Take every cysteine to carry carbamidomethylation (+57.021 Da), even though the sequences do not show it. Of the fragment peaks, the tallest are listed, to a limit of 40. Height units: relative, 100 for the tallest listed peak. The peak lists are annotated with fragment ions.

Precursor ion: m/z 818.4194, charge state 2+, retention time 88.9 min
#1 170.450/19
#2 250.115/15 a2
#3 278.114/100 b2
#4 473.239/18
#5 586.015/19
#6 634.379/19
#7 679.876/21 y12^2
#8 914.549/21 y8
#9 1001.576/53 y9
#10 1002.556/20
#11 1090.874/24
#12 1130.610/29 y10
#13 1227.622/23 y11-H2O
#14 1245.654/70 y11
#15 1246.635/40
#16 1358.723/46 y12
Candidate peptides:
#1 YNIDESGAEQILRK (0.90)
Chemical formula: C70H114N20O25 | Calculated mass: 1634.8264 Da | Cleavages seen: 5 of 13 | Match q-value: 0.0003 | From protein: Uncharacterized protein aq_1545 (aq_1545, O67499) | Organism: Aquifex aeolicus | Measured neutral mass: 1634.824 Da

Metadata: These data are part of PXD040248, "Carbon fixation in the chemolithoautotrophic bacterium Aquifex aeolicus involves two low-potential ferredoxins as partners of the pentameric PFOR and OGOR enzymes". The analysed material came from Aquifex aeolicus. The sample: strain: VF5; material: cells; medium: SME mineral medium with H2/CO2 and thiosulfate; time: late exponential phase; extract: soluble fraction. For digestion, trypsin was used. Peptides were fragmented with HCD and the spectra were recorded on Q Exactive.